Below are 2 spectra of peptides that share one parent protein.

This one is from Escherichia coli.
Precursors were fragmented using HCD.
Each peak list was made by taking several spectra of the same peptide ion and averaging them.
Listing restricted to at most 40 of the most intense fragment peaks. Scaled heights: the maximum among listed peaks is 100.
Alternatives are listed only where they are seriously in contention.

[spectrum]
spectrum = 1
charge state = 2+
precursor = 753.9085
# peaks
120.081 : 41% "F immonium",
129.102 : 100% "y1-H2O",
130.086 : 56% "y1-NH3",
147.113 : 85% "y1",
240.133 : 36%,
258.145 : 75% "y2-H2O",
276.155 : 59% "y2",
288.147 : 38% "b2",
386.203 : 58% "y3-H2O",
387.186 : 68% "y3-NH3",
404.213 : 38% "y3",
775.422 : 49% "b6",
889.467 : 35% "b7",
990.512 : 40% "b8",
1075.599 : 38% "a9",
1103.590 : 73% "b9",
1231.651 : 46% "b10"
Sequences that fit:
#1 MRQLFVNTLQEK 0.99

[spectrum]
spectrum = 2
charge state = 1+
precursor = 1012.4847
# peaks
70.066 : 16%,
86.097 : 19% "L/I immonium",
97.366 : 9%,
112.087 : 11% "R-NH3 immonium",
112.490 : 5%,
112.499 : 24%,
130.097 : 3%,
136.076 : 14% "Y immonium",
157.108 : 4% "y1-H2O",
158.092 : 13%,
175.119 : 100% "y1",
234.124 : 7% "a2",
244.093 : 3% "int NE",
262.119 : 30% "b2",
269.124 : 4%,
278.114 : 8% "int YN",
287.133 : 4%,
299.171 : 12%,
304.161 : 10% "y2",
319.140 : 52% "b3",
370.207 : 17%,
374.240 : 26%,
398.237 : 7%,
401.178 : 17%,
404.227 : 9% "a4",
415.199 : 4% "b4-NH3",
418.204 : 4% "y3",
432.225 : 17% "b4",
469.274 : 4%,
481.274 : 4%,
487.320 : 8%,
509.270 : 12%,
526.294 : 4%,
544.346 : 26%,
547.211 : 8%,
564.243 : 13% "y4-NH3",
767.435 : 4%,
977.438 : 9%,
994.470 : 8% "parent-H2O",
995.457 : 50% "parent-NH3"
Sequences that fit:
#1 NFGLYNER 0.99

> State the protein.
Aspartate aminotransferase (aspC, P00509).

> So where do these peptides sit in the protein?
NFGLYNER (247-254), MRQLFVNTLQEK (321-332).

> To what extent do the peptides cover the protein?
20 of 396 residues (5%).